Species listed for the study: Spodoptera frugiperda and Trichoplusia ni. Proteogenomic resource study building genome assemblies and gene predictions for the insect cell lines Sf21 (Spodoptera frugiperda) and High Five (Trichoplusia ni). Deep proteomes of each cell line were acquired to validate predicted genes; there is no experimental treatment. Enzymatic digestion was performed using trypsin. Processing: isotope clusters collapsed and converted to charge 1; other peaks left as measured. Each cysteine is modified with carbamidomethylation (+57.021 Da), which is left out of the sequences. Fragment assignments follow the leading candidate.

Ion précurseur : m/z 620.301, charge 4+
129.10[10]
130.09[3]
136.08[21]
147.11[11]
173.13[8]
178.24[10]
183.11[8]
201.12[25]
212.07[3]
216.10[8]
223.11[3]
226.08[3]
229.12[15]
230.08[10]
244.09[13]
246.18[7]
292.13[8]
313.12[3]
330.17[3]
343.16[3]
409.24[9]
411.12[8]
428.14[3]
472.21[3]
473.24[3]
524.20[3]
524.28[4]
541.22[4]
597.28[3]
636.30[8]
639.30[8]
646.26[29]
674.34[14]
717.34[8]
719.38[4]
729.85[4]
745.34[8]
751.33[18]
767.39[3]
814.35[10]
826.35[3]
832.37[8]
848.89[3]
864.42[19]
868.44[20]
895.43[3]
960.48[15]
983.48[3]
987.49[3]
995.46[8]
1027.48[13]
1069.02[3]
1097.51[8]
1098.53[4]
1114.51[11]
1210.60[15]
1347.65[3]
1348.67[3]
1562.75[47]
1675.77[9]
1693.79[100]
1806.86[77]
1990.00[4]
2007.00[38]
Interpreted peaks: 129.10: y1-H2O | 130.09: y1-NH3 | 136.08: imm. Y | 147.11: y1 | 201.12: a2 | 216.10: internal SQ | 226.08: internal NE-H2O | 229.12: b2 | 230.08: internal DN | 244.09: internal NE | 246.18: y2 | 330.17: internal ESL | 343.16: b3 | 409.24: y3 | 472.21: b4 | 524.28: y4 | 541.22: b5-H2O | 597.28: y10-NH3++ | 639.30: y5 | 674.34: y11++ | 729.85: y12-NH3++ | 767.39: y6 | 868.44: y7 | 895.43: y15-NH3++ | 960.48: y16++ | 983.48: y8 | 995.46: y17-NH3++ | 1097.51: y9 | 1114.51: b10-NH3 | 1210.60: y10 | 1347.65: y11 | 1562.75: y13 | 1675.77: y14-H2O | 1693.79: y14 | 1806.86: y15 | 2007.00: y17
ID: LDNESLIMSQHLNDTKDDYVK - firm
Explained intensity: 72%
Cleavages seen: 18 of 20
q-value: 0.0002
Protein: Afadin isoform X1 (LOC113495058, A0A7E5VM85)
Observed mass: 2477.175 Da